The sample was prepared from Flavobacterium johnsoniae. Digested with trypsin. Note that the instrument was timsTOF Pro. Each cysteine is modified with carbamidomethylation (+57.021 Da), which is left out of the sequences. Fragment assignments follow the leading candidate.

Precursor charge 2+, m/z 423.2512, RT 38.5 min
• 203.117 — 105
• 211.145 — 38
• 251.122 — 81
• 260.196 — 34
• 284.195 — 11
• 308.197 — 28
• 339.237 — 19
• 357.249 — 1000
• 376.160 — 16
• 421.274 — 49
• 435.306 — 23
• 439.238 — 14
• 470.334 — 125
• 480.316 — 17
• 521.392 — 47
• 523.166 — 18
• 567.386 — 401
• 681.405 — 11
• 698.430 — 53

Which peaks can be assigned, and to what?
int. PI = 211.145, a2 = 251.122, y2 = 260.196, y5^2 = 284.195, int. PIP = 308.197, y3-H2O = 339.237, y3 = 357.249, int. MPIP = 439.238, y4 = 470.334, y5 = 567.386, y6-NH3 = 681.405, y6 = 698.430

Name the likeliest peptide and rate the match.
FMPIPIK, 99%

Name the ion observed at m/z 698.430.
m/z 698.430 is identified as y6, representing the last 6 residues (MPIPIK), charge 1+.

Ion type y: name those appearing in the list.
y2, y3, y4, y5 and y6.

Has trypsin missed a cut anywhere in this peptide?
No missed cleavages.